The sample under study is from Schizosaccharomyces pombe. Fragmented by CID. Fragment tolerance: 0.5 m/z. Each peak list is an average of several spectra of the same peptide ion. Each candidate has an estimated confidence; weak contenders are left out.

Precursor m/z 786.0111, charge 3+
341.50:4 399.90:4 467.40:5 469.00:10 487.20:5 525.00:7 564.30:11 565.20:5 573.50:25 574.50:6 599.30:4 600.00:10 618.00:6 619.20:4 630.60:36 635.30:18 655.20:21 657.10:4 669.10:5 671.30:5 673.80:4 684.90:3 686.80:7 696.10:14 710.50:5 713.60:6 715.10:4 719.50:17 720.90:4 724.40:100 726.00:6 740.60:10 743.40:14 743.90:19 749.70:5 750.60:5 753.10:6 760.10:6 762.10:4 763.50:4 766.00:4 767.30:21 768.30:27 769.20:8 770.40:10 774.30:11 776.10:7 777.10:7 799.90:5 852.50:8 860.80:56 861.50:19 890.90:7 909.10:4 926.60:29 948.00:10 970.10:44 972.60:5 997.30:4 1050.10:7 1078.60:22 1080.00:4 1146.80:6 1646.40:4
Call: EAGC(cam)SMC(cam)LGMNPDQLKPYER (0.99)
Modifications: carbamidomethylation on C4 and carbamidomethylation on C7 | Bonds covered: 12 of 19 | Source protein: 3-isopropylmalate dehydratase (leu2, O14289) | Taxon: Schizosaccharomyces pombe | Stretches of unproven order: C7-L8, D13-K16, P17-R20
Peak labels:
mz,ion
564.30,y4
525.00,y8 2+
573.50,y9 2+
630.60,y10 2+
696.10,y11 2+
724.40,y12 2+
860.80,y14 2+
926.60,y15 2+
970.10,y16 2+
1050.10,y17 2+
1078.60,y18 2+
719.50,y18 3+
743.40,y19 3+
655.20,b12 2+
487.20,b5-H2O
767.30,b14-H2O 2+
768.30,a7
565.20,y4 iso1